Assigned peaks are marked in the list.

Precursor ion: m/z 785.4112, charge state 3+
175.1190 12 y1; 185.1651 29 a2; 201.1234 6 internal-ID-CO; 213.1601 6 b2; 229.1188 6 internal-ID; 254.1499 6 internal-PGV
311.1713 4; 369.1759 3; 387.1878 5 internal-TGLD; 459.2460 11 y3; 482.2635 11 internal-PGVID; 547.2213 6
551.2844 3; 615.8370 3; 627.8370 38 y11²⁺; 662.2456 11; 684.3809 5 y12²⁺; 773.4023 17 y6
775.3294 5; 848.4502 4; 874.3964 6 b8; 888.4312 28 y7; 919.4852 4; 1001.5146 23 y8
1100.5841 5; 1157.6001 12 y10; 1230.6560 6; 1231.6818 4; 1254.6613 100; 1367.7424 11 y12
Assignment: VIDC(cam)TGLDILPGVIDSQVHFR
Conf.: near certain, 99%
Modifications: carbamidomethylation on C4; Elemental formula: C104H168N28O32S; Theoretical neutral mass: 2353.2100 Da; Precursor error: +0.7 ppm; Matched intensity: 59%; Bond coverage: 10 of 20; Observed mass: 2353.212 Da

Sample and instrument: Proteins were cut into peptides with trypsin. The mass spectrometer used for acquisition was Q Exactive HF.